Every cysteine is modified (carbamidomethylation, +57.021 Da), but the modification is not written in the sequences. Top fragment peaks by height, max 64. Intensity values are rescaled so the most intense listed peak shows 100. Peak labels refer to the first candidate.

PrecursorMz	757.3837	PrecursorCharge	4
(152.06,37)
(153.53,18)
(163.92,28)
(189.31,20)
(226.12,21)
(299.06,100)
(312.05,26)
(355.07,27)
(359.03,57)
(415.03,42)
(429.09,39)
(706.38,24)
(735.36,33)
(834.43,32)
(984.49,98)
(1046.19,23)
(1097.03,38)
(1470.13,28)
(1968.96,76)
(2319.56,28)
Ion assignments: 984.49 y17++ | 1097.03 y19++ | 834.43 b8 | 706.38 b7
Assignment: KPPSAPQQPQPPAPHPQQQHPQNQAHR
How sure: low

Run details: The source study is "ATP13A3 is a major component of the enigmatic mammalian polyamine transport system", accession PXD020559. The sample analysed here came from Cricetulus griseus. Conditions of this sample: strain: CHO cells; material: cells; extract: membrane fraction. Peptides were generated by digestion with trypsin. Tandem mass spectra were obtained on Q Exactive HF. Fragments with a clear isotope pattern were recalculated as singly charged ions.